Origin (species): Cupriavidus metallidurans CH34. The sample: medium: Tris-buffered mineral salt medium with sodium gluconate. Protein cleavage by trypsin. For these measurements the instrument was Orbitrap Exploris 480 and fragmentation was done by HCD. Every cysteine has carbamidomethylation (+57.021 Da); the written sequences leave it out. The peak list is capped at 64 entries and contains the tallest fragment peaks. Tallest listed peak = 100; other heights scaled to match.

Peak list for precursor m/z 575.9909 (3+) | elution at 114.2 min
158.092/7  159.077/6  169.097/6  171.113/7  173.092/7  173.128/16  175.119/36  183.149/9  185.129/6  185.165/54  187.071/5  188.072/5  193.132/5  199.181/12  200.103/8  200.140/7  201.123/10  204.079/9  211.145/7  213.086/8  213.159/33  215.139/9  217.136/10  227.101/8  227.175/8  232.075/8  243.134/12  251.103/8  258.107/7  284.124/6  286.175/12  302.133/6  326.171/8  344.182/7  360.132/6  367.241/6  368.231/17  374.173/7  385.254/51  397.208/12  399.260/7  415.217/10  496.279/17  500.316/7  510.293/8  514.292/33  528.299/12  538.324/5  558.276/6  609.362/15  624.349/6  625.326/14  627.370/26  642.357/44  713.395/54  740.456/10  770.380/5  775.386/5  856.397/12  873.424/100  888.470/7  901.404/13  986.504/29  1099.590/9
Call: IVLETALICAQEPLR
Confidence in the match: firm
Calculated monoisotopic mass: 1724.9495 Da
Neutral mass: 1724.951 Da
Fragment assignments: 873.424 -> y7, 713.395 -> y6, 185.165 -> a2, 385.254 -> y3, 642.357 -> y5, 175.119 -> y1, 514.292 -> y4, 213.159 -> b2, 986.504 -> y8, 627.370 -> b6, 368.231 -> y3-NH3, 609.362 -> b6-H2O, 625.326 -> y5-NH3, 199.181 -> int(LI-CO), 286.175 -> int(TAL), 243.134 -> int(LE), 856.397 -> y7-NH3, 740.456 -> b7, 415.217 -> int(LETA), 1099.590 -> y9, 204.079 -> int(CA-CO), 215.139 -> int(LE-CO), 183.149 -> int(PL-CO), 227.101 -> int(EP), 232.075 -> int(CA), 200.103 -> int(AQ), 326.171 -> int(LET-H2O), 227.175 -> int(LI), 158.092 -> y1-NH3, 173.092 -> int(TA), 399.260 -> int(TALI), 344.182 -> int(LET), 258.107 -> int(QE), 211.145 -> int(PL), 185.129 -> int(AL), 302.133 -> int(ETA), 360.132 -> int(CAQ), 624.349 -> y5-H2O, 284.124 -> int(ETA-H2O), 193.132 -> y3++, 538.324 -> b5-H2O